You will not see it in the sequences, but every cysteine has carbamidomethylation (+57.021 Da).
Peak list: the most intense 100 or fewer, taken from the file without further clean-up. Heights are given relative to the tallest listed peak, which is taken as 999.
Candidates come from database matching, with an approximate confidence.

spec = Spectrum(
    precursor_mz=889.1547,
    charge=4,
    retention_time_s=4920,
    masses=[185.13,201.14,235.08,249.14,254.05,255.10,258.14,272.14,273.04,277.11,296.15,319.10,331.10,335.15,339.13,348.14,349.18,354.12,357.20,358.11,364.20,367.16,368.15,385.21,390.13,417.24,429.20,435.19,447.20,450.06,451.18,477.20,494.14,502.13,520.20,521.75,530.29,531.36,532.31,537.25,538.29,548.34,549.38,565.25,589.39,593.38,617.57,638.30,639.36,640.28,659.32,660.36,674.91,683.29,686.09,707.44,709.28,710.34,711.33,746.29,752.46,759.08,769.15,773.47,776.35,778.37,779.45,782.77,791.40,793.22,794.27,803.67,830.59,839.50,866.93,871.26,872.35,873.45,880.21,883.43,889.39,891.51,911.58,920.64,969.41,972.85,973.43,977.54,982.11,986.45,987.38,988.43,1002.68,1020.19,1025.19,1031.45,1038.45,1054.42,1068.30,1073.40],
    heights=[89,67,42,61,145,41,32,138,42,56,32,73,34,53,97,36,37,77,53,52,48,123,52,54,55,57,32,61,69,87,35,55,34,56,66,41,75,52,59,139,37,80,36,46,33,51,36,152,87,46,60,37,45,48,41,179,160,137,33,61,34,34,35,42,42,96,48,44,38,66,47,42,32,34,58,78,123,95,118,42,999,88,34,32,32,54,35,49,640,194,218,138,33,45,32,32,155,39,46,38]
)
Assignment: NSEYVAEPIQAYIIPSGDAHQSEYIAPCDCR (confidence 90%)
Modifications: only the fixed ones
Molecular formula: C153H229N41O53S2
Theoretical neutral mass: 3552.5926 Da
Precursor mass error: -0.8 ppm
Bonds covered: 12 of 30
Protein match: Xaa-Pro aminopeptidase 1 (Xpnpep1, Q6P1B1)
Protein positions: 19-49
Observed mass: 3552.590 Da
Order taken from the database: N1-E3, A6-E7, P8-I13, P15-E23, P27-C28, C30-R31
Labelled peaks:
m/z 335.15: y2+ +CR
m/z 450.06: y3+ +D
m/z 707.44: y5+ +PC
m/z 778.37: y6+ +A
m/z 891.51: y7+ +I
m/z 1054.42: y8+ +Y
m/z 982.11: y17++
m/z 1038.45: y18++ +I
m/z 331.10: b3+ +NSE
m/z 494.14: b4+ +Y
m/z 593.38: b5+ +V
m/z 793.22: b7+ +AE
m/z 185.13: b2-NH3+
m/z 477.20: b4-NH3+
m/z 776.35: b7-NH3+
m/z 986.45: b9-NH3+
m/z 451.18: y3+ M+1
m/z 779.45: y6+ M+1

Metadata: Sampled organism(s): Mus musculus. Conditions of this sample: material: oncogene-expressing (E1A, HRas G12V) mouse embryonic fibroblasts; genotype: Rnf144b knockdown (shRNA); medium: DMEM with 10% FBS. Proteolytic enzyme: trypsin. These are HCD spectra acquired on Orbitrap Eclipse. Expect fragment mass errors of up to 0.5 m/z.